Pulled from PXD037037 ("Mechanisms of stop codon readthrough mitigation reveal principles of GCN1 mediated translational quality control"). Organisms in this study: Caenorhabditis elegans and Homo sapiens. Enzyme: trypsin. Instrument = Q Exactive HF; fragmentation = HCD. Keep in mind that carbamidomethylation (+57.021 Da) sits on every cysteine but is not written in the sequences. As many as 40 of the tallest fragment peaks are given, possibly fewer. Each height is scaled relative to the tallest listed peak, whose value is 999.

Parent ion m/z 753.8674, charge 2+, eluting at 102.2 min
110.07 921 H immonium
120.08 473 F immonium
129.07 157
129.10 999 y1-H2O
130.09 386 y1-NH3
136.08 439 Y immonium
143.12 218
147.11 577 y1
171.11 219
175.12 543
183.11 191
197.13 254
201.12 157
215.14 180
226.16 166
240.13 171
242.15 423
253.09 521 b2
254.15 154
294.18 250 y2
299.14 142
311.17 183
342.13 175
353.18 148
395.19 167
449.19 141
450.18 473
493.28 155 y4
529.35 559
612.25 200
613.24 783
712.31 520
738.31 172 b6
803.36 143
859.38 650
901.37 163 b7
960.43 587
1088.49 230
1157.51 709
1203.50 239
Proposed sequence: HDLEQDYLAQFK - 99%
Calculated monoisotopic mass: 1505.7151 Da
Error: +3.4 ppm
Explained intensity: 36%
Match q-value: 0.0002
Neutral mass: 1505.720 Da